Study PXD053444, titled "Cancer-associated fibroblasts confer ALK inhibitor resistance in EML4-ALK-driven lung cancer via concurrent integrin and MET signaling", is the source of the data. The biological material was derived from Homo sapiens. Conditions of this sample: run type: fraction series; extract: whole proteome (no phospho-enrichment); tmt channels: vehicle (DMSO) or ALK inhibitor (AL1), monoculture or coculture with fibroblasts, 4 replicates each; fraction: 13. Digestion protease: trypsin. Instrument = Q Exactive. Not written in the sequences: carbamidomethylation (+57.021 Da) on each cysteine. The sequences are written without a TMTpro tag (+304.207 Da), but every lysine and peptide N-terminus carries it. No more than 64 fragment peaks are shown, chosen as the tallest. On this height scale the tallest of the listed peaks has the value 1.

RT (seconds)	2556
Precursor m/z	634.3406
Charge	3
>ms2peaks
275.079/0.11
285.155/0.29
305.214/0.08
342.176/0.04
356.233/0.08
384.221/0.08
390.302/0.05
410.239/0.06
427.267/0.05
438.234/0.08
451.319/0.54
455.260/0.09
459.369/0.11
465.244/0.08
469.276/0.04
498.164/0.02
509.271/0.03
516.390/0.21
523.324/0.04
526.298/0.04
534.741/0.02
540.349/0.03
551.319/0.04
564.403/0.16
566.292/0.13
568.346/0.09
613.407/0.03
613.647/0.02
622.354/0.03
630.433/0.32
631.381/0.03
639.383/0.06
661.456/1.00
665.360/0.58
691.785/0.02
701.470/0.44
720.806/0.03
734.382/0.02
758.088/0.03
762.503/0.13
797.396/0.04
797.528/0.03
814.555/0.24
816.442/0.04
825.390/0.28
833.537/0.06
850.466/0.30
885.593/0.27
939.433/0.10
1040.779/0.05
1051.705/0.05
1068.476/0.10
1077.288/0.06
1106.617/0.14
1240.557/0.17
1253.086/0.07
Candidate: CTVCNEATPIK
Estimated probability: 99%
Next best: none
Mods: only the fixed ones
Calculated mass: 1900.0044 Da
Explained intensity: 49%
Bonds covered: 10 of 10
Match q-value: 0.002
Source protein: Type 2 phosphatidylinositol 4,5-bisphosphate 4-phosphatase (PIP4P2, Q8N4L2)
Location: 78-88
Protein's organism: Homo sapiens
Fragment annotation: int CN (275.079) | intact tag (305.214) | y1 (451.319) | b1 (465.244) | y2 (564.403) | b2 (566.292) | y3 (661.456) | b3 (665.360) | y4 (762.503) | a4 (797.396) | b4 (825.390) | y5 (833.537) | b5 (939.433) | b6 (1068.476) | b8 (1240.557)